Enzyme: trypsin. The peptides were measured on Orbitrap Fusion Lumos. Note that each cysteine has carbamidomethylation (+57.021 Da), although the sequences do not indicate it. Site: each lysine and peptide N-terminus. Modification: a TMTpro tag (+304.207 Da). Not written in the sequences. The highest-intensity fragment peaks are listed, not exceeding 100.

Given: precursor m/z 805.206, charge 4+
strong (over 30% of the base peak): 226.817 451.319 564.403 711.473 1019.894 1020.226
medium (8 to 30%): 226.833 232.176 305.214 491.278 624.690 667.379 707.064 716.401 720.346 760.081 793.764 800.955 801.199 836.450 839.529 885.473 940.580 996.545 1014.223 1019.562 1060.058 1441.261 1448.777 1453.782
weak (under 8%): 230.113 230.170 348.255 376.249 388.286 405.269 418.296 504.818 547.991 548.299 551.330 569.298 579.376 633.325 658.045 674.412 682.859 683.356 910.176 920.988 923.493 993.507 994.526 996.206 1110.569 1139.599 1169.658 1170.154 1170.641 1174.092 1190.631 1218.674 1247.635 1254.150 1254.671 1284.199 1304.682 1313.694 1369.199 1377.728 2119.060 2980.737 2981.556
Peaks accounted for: 451.319 -> y1 +K; 564.403 -> y2 +L; 711.473 -> y3 +F; 839.529 -> y4 +Q; 940.580 -> y5 +T; 376.249 -> b1 +A; 491.278 -> b2 +D; 548.299 -> b3 +G; 720.346 -> b5 +GD; 547.991 -> b8^3+ +KGK; 624.690 -> b10^3+ +TE; 667.379 -> b11^3+ +Q; 716.401 -> b12^3+ +F; 760.081 -> b13^3+ +M; 793.764 -> b14^3+ +T; 836.450 -> b15^3+ +Q; 885.473 -> b16^3+ +F; 348.255 -> a1; 800.955 -> prec-NH3^4+; 230.113 -> internal-TQ; 305.214 -> tag ion; 801.199 -> prec-NH3^4+ 13C
Peptide call: ADGGDKGKTEQFMTQFLK (prob. 0.99)
Modified residues: only the fixed ones
Chemical formula: C119[13C]28H237N27[15N]8O41S
Intensity explained: 44%
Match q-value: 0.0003
Measured neutral mass: 3216.795 Da
Residues the ladder does not order: G4-D5, K6-K8, T9-E10